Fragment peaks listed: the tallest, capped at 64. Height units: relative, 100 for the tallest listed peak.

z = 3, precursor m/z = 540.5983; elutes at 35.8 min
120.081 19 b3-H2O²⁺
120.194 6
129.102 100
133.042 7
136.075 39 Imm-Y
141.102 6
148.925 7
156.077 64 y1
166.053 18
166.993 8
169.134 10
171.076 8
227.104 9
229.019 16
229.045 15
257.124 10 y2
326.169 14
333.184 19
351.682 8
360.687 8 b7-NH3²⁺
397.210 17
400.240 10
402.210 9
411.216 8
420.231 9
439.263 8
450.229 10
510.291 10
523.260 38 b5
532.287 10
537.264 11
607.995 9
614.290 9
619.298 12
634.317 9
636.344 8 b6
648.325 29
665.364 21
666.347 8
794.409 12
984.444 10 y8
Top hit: KGAEHITTYTFNTH
Estimated probability: 0.90
Modified residues: none; Error: -0.6 ppm; Explained intensity: 30%; Backbone bonds with an ion: 4 of 13

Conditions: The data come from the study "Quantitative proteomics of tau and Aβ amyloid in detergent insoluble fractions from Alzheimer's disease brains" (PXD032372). This sample is of Homo sapiens origin. The sample: material: frontal cortex; clinical group: Alzheimer's disease. Digestion: Lys-N. The mass spectrometer used was Orbitrap Eclipse, with HCD as the fragmentation method.